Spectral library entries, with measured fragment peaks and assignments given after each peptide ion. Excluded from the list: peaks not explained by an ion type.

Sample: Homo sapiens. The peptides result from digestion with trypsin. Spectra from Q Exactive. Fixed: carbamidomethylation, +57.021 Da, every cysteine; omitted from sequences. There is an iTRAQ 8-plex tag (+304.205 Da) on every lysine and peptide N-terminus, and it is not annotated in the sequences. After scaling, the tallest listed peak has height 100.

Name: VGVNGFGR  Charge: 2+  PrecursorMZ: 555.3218
706.364 = 100 = y7
404.279 = 56 = b1
175.119 = 52 = y1
158.092 = 30 = y1-NH3
461.301 = 25 = b2
550.280 = 22 = y5
215.117 = 21 = y2-NH3
112.087 = 19 = imm. R-NH3
Est. probability: 98%

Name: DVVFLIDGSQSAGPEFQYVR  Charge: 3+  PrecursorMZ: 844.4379
765.441 = 100 = b4
618.374 = 95 = b3
878.525 = 66 = b5
420.236 = 64 = b1
995.493 = 62 = y8
519.304 = 53 = b2
175.119 = 42 = y1
712.378 = 34 = y5
938.472 = 33 = y7
136.076 = 26 = imm. Y
1066.533 = 25 = y9
1153.567 = 20 = y10
227.102 = 19 = internal-PE
101.071 = 18 = imm. Q
198.087 = 16 = internal-SQ-H2O
437.252 = 15 = y3
991.614 = 14 = b6
565.304 = 13 = y4
102.055 = 11 = imm. E
216.097 = 11 = internal-SQ
155.082 = 11 = internal-GP
590.375 = 11 = a3
284.124 = 10 = internal-GPE
Est. probability: 99%

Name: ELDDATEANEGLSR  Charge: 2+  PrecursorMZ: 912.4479
434.252 = 100 = b1
1047.507 = 58 = y10
175.119 = 55 = y1
432.257 = 47 = y4
777.390 = 43 = b4
1162.537 = 39 = y11
662.364 = 36 = b3
746.379 = 34 = y7
1390.650 = 21 = y13
547.338 = 20 = b2
1277.564 = 20 = y12
158.093 = 18 = y1-NH3
976.472 = 14 = y9
245.125 = 13 = y2-NH3
406.257 = 12 = a1
848.430 = 11 = b5
Est. probability: 99%

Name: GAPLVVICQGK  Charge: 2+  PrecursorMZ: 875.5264
362.231 = 100 = b1
433.268 = 85 = b2
405.274 = 55 = a2
742.474 = 42 = b5
451.315 = 36 = y1
643.406 = 31 = b4
841.542 = 30 = b6
508.338 = 20 = y2
796.428 = 17 = y4
310.213 = 16 = internal-PLV
1317.787 = 15 = y9
909.508 = 13 = y5
211.144 = 13 = internal-PL
615.406 = 12 = a4
1008.574 = 10 = y6
954.633 = 10 = b7
409.281 = 10 = internal-PLVV
Est. probability: 99%